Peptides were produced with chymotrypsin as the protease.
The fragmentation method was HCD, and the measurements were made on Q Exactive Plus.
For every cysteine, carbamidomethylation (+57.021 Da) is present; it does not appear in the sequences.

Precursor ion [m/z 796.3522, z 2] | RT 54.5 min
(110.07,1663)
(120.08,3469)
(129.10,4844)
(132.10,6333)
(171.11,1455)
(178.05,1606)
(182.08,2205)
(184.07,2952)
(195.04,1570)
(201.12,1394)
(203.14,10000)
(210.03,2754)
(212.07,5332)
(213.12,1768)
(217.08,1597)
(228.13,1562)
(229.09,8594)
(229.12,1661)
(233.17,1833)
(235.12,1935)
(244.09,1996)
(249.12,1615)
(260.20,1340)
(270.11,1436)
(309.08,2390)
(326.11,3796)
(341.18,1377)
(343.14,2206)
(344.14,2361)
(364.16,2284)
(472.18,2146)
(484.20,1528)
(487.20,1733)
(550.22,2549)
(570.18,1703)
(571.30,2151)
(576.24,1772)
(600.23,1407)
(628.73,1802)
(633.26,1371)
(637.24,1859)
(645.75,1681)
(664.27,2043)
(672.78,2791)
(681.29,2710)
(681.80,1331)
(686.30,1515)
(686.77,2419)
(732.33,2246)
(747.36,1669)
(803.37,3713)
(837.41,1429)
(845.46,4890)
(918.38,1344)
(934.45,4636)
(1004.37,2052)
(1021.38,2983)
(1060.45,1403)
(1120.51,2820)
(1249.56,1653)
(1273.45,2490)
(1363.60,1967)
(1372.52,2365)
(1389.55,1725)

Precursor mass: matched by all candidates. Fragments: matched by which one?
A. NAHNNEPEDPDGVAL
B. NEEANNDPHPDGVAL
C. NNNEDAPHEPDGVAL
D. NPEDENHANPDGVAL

C - NNNEDAPHEPDGVAL. The counts of b and y ions that match are 6 for A, 7 for B, 14 for C and 6 for D.

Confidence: 99%
Peak identities: 132.10 is y1, 203.14 is y2, 571.30 is y6, 837.41 is y8, 934.45 is y9, 1120.51 is y11, 1249.56 is y12, 1363.60 is y13, 229.09 is b2, 343.14 is b3, 472.18 is b4, 1021.38 is b9, 645.75 is b12++, 1389.55 is b13, 212.07 is b2-NH3, 326.11 is b3-NH3, 570.18 is b5-NH3, 1004.37 is b9-NH3, 1273.45 is b12-NH3, 637.24 is b12-NH3++, 1372.52 is b13-NH3, 686.77 is b13-NH3++, 171.11 is int. VA, 228.13 is int. GVA, 235.12 is int. PH, 244.09 is int. NE, 270.11 is int. PDG, 364.16 is int. PHE, 576.24 is int. PHEPD, 633.26 is int. PHEPDG, 110.07 is Imm-H